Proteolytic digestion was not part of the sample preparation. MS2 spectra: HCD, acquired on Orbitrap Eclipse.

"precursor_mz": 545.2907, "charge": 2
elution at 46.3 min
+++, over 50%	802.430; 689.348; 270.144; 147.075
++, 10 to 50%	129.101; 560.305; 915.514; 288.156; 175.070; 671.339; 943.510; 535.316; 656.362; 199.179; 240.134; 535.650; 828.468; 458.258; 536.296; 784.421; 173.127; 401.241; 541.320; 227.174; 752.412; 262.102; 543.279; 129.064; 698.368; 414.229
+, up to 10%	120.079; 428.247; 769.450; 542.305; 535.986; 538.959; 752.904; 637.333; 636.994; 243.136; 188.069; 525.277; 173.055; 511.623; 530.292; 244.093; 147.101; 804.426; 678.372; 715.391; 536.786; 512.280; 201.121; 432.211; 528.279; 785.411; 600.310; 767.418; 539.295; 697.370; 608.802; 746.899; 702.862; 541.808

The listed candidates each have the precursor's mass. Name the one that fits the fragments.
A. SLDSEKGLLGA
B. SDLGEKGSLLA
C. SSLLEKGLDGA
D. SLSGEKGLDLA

Selected: C, SSLLEKGLDGA. Matched b and y ions: 3 for A, 0 for B, 15 for C and 3 for D.

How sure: 0.99
What each peak is: 129.064 y(2)-H2O, 147.075 y(2), 173.055 internal DG, 173.127 internal SL-CO, 175.070 b(2), 199.179 internal LL-CO, 201.121 internal SL, 227.174 internal LL, 243.136 internal LE, 244.093 y(3)-H2O, 262.102 y(3), 270.144 b(3)-H2O, 288.156 b(3), 401.241 b(4), 428.247 internal LEKG, 432.211 y(5), 458.258 y(9) 2+, 512.280 b(5)-H2O, 530.292 b(5), 536.296 precursor-H2O 2+, 536.786 precursor-NH3 2+, 543.279 y(6)-NH3, 560.305 y(6), 671.339 y(7)-H2O, 689.348 y(7), 698.368 b(7)-NH3, 715.391 b(7), 784.421 y(8)-H2O, 785.411 y(8)-NH3, 802.430 y(8), 828.468 b(8), 915.514 y(9), 943.510 b(9)